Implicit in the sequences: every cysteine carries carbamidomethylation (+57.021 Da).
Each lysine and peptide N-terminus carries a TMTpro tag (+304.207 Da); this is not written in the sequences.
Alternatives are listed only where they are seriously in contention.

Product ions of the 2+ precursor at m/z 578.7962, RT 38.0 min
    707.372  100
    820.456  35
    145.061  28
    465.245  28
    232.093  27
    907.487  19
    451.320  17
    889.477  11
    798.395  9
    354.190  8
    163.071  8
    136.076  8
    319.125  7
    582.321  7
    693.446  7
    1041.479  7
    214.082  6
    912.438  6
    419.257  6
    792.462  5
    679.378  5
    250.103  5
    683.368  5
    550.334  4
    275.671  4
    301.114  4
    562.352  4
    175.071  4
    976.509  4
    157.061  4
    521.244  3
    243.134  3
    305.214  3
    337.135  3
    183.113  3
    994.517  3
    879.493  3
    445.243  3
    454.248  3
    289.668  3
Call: CIELSSGS [almost certain, 99%]
Calculated monoisotopic mass: 1155.5766 Da | Precursor mass error: +1.1 ppm | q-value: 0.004 | Source protein: Sodium/potassium-transporting ATPase subunit alpha-3 (Atp1a3, Q6PIC6) | Residues: 449-456 | Protein's organism: Mus musculus
Fragment ions: y2-H2O = 145.061, internal SS-H2O = 157.061, y2 = 163.071, internal SS = 175.071, y3-H2O = 232.093, internal IE = 243.134, y3 = 250.103, cleaved tag = 305.214, y4-H2O = 319.125, y4 = 337.135, b1 = 465.245, a2 = 550.334, a3 = 679.378, b3 = 707.372, a4 = 792.462, b4 = 820.456, a5 = 879.493, b5-H2O = 889.477, b5 = 907.487, b6-H2O = 976.509, b6 = 994.517

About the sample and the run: Organism(s): Mus musculus. Conditions of this sample: extract: streptavidin-enriched biotinylated proteins; fraction: fraction 3. The digestion used trypsin. Frag. method: HCD.